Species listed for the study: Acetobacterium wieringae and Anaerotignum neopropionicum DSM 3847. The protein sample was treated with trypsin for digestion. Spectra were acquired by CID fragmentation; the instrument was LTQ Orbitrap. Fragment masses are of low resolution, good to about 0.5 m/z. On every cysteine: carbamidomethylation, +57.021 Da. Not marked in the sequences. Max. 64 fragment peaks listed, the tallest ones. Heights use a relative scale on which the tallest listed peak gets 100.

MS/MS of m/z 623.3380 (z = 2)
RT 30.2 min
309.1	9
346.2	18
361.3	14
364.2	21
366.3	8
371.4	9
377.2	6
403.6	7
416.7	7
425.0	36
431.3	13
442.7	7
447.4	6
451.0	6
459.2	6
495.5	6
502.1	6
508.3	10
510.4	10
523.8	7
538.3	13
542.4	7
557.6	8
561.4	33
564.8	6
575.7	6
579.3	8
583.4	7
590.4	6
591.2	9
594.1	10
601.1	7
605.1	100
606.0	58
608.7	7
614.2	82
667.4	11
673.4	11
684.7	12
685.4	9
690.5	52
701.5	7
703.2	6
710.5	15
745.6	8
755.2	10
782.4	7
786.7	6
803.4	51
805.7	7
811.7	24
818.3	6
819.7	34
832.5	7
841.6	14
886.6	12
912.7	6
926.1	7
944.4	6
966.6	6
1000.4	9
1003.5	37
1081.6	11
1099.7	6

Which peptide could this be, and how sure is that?
* EISLLENSNVK | 0.99

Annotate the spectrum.
447.4 is y4, 561.4 is y5, 614.2 is precursor-H2O 2+, 667.4 is b6-H2O, 673.4 is y6-NH3, 685.4 is b6, 690.5 is y6, 782.4 is b7-NH3, 803.4 is y7, 886.6 is b8, 1003.5 is y9, 1081.6 is b10-H2O

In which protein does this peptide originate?
Lipoprotein (CLNEO_29230, A0A136WB28, Anaerotignum neopropionicum), residues 284 to 294.

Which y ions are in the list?
y4, y5, y6, y7 and y9.

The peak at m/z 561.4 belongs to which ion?
The peak at m/z 561.4 is assigned to y5, which represents the last 5 residues (NSNVK), charge 1+.